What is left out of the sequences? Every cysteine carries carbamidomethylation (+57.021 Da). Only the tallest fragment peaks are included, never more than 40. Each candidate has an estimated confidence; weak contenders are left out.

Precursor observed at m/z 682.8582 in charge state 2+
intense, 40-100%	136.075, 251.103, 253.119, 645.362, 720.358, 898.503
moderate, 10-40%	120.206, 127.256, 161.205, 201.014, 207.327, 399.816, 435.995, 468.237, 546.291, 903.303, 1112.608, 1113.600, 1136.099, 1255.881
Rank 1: IGFVVEPVGVDYA (confidence 0.75)
Neutral mass: 1363.702 Da
What each peak is: 136.075 (imm Y); 253.119 (y2); 645.362 (b6); 720.358 (y7); 898.503 (b9); 1112.608 (b11)

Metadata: The sample originates from Ferrimicrobium acidiphilum DSM 19497. Sample details: strain: DSM 19497; material: cells. The enzyme used for digestion was trypsin. Instrument: Orbitrap Fusion; fragmentation: HCD.